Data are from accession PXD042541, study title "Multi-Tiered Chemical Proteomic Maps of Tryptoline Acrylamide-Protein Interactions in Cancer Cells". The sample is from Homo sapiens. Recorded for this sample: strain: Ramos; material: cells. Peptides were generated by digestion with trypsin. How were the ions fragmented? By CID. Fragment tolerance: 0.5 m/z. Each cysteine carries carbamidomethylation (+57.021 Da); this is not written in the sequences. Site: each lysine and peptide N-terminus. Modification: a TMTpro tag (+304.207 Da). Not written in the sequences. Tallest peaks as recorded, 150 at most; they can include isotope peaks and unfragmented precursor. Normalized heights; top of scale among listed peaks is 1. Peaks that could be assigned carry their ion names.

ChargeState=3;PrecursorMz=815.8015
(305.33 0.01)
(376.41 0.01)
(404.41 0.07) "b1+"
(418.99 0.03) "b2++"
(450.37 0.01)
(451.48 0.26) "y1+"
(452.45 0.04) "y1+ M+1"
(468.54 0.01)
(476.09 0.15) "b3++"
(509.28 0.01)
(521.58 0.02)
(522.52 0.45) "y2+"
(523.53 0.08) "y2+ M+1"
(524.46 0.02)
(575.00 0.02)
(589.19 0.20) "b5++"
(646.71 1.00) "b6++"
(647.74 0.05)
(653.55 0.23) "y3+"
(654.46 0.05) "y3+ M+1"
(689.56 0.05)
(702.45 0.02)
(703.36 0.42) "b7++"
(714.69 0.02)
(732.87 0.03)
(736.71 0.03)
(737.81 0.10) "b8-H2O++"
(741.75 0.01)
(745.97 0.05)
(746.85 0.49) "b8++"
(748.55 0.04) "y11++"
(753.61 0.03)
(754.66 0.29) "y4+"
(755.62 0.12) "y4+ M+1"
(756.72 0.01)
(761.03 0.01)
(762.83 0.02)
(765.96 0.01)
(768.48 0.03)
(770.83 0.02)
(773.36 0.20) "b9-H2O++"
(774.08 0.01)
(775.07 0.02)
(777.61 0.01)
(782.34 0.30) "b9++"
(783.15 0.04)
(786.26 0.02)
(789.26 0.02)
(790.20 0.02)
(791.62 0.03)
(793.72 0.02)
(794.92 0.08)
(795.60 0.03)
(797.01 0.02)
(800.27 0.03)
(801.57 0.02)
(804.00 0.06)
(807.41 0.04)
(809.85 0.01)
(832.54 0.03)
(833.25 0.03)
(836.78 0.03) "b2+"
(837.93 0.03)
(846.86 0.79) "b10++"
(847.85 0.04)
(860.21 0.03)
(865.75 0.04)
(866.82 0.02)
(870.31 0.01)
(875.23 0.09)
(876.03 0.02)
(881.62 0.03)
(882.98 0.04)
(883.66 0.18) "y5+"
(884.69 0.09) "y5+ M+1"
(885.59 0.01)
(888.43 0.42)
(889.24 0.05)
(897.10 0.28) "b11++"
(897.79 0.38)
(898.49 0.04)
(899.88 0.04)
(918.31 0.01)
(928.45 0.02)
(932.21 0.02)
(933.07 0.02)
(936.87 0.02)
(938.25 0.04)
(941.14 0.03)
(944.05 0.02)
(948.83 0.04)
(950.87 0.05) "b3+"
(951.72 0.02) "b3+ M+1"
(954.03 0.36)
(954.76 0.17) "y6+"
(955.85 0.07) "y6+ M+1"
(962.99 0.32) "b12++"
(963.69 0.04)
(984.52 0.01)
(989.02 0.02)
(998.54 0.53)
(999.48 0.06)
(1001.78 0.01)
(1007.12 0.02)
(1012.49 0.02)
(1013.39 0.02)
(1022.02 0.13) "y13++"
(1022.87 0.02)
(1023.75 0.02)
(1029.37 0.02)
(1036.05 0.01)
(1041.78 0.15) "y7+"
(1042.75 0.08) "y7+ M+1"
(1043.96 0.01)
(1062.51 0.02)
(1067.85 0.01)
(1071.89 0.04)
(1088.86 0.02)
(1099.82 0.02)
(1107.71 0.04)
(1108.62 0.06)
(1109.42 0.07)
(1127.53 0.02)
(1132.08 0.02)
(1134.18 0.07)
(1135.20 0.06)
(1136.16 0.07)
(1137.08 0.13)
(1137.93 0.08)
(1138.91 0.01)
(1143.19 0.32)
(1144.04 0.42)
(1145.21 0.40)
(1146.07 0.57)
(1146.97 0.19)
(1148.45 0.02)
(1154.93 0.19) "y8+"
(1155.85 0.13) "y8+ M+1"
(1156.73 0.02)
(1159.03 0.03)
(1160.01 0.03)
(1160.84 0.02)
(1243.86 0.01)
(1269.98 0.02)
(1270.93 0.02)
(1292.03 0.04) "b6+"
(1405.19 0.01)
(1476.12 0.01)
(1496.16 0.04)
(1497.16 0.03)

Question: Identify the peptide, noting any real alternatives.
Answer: VKNPEDLSAETMAK [99%]

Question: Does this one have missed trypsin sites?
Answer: Uncut after K2; total 1.

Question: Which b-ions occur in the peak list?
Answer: b1, b2, b3, b5, b6, b7, b8, b9, b10, b11 and b12.

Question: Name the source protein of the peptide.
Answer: Protein phosphatase methylesterase 1 (PPME1, Q9Y570), residues 120 to 133.